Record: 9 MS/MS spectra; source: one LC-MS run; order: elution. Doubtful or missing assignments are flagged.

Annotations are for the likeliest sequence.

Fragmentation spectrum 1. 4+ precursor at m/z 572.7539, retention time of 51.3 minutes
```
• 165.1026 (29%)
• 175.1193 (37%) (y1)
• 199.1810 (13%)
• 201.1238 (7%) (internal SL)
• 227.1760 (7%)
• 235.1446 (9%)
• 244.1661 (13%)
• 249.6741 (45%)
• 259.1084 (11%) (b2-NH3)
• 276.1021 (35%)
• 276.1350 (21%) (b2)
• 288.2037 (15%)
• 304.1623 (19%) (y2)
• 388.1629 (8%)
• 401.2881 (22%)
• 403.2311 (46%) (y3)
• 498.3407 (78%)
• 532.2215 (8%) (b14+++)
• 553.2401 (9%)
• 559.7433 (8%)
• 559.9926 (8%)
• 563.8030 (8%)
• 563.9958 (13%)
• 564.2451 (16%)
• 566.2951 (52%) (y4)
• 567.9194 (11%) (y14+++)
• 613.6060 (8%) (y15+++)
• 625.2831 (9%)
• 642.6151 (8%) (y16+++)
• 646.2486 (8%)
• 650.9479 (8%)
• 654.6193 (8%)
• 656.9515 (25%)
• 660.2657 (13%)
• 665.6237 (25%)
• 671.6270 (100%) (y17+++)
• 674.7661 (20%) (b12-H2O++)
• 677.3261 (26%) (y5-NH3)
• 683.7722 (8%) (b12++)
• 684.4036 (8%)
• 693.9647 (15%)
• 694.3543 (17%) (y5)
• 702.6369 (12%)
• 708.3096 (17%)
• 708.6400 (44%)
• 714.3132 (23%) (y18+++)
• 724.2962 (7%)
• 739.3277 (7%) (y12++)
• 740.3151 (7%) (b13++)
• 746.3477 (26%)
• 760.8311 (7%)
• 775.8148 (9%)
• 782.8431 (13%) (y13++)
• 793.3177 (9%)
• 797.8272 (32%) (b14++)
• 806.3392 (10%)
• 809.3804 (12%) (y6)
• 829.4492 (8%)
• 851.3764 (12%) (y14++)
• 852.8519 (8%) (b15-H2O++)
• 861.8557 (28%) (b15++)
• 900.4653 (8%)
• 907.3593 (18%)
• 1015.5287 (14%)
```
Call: FQSSHHSTDITSLDQYVER, carrying a calcium ion in place of two protons (+37.947 Da) at an undetermined site, high
Organism: Cricetulus griseus; Precursor neutral mass: 2286.986 Da

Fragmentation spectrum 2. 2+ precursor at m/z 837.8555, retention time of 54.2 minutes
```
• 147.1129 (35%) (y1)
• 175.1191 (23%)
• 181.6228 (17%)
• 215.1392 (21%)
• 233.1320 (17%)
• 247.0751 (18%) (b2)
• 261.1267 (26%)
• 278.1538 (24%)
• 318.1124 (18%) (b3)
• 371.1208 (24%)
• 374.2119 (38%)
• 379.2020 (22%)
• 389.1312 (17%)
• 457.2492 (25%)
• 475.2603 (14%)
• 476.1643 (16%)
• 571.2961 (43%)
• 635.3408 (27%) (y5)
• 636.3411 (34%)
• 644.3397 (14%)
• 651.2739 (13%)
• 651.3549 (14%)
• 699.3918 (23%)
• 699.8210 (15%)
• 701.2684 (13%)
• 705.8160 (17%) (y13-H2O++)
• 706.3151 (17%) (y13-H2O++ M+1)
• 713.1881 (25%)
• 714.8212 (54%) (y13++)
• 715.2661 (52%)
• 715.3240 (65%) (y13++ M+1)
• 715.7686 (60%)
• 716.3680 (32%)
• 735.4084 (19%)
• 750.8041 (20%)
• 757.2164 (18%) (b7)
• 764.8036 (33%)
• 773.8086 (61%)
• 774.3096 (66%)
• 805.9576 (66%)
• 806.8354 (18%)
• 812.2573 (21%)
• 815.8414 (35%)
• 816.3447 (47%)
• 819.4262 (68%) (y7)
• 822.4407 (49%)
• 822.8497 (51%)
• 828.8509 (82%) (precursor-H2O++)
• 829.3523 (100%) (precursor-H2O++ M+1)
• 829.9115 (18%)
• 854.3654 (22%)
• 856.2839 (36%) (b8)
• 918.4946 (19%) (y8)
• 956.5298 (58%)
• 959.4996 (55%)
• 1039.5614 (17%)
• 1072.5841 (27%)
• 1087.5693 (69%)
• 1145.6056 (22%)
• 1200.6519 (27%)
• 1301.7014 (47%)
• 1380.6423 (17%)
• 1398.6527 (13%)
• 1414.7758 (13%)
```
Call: MDATANDVPSPYEVK, carrying a calcium ion in place of two protons (+37.947 Da) at an undetermined site, low
Precursor neutral mass: 1673.696 Da

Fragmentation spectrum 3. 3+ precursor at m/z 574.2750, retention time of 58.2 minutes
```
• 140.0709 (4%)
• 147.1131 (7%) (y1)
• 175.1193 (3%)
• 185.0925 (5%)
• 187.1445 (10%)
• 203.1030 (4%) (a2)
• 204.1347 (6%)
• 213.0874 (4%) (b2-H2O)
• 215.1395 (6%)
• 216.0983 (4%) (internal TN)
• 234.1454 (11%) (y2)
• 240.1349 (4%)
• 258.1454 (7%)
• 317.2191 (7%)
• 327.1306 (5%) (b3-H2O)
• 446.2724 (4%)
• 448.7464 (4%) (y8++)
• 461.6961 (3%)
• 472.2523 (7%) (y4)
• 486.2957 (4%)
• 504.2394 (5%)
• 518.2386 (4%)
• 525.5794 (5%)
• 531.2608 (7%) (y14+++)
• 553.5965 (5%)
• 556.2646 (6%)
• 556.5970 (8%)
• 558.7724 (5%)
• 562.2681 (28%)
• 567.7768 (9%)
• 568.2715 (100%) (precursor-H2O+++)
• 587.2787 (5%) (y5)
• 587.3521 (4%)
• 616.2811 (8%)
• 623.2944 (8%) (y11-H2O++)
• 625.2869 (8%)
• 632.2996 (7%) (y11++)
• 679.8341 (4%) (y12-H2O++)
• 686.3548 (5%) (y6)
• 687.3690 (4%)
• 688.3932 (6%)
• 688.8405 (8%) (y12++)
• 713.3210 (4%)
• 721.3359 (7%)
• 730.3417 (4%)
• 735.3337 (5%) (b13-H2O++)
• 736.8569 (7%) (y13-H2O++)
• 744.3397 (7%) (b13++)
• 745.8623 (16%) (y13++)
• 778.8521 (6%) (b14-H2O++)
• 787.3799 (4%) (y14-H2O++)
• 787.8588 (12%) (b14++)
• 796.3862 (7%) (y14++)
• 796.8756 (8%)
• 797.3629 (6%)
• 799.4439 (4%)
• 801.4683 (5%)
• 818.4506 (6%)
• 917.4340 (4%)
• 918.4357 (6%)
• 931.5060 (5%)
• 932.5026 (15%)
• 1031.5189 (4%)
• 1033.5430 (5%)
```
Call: ETNLESLPLVDTHSK plus a calcium ion in place of two protons (+37.947 Da), site not determined, high
Organism: Cricetulus griseus; Precursor neutral mass: 1719.803 Da

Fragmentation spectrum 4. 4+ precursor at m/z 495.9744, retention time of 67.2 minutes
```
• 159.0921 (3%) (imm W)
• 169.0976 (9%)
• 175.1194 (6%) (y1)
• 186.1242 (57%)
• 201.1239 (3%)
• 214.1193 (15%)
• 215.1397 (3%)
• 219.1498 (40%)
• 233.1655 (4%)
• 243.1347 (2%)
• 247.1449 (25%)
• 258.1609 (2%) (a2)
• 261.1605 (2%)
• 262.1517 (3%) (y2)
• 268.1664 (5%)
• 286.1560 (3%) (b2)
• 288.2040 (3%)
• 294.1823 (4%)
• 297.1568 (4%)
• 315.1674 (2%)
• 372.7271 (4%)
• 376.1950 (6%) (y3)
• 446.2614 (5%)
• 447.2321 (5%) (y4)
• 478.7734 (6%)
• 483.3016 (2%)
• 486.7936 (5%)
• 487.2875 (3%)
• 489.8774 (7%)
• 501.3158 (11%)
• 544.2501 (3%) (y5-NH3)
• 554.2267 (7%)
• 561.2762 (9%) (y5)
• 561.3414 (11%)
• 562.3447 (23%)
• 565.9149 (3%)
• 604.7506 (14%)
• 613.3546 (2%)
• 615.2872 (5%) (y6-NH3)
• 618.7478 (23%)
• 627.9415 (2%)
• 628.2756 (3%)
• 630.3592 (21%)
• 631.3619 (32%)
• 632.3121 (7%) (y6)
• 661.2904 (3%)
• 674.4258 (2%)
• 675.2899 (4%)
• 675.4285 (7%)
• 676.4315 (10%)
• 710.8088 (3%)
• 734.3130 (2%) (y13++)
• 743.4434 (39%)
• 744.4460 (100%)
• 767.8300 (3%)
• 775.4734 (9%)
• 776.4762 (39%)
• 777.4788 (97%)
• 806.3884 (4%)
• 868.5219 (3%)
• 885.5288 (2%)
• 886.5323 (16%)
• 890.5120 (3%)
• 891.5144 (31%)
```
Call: VWLDPNETNEIANANSR with a calcium ion in place of two protons (+37.947 Da) (unlocalised), low
Precursor neutral mass: 1979.868 Da

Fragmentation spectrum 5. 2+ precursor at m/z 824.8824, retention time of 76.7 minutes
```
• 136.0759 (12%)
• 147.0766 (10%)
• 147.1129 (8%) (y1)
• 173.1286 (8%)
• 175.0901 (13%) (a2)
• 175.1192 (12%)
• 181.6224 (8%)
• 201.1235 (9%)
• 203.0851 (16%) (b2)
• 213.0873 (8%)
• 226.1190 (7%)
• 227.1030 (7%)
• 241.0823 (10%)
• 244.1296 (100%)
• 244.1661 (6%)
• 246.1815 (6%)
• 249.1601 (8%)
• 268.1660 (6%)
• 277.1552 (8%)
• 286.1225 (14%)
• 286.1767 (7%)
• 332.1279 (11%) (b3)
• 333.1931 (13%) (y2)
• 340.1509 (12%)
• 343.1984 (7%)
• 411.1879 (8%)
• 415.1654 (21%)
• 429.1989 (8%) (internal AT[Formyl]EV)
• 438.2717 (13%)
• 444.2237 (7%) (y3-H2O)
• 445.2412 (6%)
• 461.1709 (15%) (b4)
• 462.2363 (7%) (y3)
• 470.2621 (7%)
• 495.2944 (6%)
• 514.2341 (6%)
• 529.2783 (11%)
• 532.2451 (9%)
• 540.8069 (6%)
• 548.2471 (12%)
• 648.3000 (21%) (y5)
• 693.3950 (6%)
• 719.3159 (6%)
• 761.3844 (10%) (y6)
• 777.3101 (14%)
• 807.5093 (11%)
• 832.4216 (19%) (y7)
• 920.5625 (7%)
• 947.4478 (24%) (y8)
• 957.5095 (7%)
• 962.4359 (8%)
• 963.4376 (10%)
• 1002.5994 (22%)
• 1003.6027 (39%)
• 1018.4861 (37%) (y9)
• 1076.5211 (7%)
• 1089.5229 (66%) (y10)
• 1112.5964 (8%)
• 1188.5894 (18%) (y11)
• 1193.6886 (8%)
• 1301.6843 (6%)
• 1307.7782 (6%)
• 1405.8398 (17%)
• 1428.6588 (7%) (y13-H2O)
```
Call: MAT[Formyl]EVAADALGEEWK, high
Mods: formylation on T3; Formula: C71H109N17O26S; Calculated monoisotopic mass: 1647.7450 Da; Mass error: +3.2 ppm; Precursor neutral mass: 1647.750 Da

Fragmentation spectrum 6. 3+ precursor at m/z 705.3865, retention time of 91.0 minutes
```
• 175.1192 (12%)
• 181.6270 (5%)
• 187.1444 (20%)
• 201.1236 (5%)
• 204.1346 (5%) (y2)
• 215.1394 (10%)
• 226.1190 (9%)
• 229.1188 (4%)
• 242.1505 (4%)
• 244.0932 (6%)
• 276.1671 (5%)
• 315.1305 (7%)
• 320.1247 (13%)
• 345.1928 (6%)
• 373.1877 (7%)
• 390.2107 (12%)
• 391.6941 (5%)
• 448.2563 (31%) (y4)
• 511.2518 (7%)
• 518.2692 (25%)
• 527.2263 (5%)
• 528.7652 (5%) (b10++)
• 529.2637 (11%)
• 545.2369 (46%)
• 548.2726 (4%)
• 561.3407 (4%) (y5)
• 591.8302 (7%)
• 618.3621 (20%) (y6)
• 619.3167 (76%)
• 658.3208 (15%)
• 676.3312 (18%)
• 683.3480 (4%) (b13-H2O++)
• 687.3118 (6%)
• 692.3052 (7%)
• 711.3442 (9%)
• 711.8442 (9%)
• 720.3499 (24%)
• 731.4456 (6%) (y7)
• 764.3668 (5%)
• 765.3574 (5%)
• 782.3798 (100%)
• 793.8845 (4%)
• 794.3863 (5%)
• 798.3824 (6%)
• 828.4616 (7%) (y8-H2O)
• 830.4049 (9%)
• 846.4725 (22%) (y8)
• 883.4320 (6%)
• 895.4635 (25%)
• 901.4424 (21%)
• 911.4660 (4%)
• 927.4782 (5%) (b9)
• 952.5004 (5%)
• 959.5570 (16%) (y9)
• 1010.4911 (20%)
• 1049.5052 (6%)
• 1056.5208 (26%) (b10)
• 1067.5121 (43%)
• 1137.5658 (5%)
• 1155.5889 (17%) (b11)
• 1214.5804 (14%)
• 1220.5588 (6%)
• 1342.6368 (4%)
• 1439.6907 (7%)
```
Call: KLPSDVTEGEVIS[Formyl]LGLPFGK, low
Precursor neutral mass: 2113.138 Da

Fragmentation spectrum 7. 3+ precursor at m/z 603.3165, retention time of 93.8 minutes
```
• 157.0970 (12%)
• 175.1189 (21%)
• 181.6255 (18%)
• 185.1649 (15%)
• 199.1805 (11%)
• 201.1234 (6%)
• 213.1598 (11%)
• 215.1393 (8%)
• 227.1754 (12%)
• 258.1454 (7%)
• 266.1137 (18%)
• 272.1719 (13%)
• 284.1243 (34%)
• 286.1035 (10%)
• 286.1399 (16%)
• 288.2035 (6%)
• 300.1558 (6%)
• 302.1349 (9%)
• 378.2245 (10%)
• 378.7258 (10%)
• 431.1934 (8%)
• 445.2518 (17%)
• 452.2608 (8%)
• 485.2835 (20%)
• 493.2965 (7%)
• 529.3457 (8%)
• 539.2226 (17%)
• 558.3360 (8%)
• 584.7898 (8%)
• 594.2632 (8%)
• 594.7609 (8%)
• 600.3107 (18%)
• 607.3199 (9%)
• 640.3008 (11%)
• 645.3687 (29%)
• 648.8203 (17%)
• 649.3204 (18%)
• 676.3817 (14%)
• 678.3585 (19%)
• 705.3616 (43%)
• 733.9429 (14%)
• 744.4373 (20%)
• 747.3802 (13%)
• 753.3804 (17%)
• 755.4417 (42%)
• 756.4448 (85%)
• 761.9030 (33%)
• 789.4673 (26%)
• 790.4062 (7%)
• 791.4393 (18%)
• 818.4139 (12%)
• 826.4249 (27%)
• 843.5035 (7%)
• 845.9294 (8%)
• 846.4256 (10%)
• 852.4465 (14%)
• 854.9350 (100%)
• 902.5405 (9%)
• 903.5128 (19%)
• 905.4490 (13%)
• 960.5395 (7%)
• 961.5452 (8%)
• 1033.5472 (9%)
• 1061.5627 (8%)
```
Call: unidentified
Precursor neutral mass: 1806.928 Da

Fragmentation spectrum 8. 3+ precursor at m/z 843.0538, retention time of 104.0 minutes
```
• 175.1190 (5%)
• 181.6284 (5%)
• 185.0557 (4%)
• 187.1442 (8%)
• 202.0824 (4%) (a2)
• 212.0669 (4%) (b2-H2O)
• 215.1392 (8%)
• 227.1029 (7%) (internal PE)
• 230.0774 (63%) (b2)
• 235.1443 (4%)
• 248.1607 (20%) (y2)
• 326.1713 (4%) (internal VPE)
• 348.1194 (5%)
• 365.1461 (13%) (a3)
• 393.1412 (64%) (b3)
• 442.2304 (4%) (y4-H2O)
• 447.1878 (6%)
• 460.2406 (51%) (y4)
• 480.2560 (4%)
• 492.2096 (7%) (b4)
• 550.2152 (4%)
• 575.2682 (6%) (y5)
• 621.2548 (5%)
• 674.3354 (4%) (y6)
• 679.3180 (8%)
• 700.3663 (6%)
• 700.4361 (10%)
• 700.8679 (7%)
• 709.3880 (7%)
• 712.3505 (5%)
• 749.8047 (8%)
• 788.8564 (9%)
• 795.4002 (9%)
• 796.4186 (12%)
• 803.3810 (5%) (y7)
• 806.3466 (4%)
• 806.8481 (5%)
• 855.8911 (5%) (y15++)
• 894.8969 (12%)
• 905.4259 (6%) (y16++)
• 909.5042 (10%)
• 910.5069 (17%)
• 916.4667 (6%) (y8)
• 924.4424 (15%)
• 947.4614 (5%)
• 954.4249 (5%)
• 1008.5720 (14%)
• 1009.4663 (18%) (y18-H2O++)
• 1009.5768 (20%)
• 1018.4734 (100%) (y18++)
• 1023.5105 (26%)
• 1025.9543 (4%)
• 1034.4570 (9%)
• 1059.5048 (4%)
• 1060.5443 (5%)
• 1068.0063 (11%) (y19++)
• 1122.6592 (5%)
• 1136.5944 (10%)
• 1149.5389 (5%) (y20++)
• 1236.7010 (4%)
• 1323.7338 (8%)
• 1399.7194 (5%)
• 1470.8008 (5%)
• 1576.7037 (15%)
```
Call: DNYVPEVSALDQEIIEVDPDTK with a calcium ion in place of two protons (+37.947 Da) (unlocalised), high
Precursor neutral mass: 2526.140 Da

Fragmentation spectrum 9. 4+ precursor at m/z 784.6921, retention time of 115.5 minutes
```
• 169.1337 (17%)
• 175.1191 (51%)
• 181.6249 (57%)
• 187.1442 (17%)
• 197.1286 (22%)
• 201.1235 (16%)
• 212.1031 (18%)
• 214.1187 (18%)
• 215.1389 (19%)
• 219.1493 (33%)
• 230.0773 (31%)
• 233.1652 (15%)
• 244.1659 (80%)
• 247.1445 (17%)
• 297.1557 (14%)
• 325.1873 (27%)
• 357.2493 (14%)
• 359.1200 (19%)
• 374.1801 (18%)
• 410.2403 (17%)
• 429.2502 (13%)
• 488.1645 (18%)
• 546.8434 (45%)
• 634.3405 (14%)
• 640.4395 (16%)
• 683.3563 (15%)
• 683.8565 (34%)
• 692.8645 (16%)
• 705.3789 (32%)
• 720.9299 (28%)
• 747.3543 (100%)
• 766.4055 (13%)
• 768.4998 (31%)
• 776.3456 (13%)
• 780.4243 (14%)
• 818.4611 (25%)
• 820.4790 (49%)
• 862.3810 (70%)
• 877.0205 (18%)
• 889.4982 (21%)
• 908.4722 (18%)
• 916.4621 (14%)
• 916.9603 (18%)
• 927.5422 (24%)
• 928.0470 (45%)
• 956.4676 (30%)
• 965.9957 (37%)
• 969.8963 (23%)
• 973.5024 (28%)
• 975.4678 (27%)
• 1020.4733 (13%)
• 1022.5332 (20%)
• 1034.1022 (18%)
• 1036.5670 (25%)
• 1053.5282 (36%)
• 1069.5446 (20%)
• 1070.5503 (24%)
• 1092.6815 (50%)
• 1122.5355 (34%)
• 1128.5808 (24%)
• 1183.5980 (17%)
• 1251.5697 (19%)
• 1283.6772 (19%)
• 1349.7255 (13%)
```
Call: no peptide assigned
Precursor neutral mass: 3134.739 Da

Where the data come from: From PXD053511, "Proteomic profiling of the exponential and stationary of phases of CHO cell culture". Taxonomy: Cricetulus griseus. The sample: strain: CHO-K1GS (non-antibody producing); material: cell pellet; medium: CD FortiCHO with 4 mM L-glutamine; treatment: cycloheximide before harvest; dose: 100 µg/ml for 5 min; time: 96 h (exponential phase). The protease used was trypsin. The fragmentation method was HCD, and the measurements were made on Orbitrap Eclipse.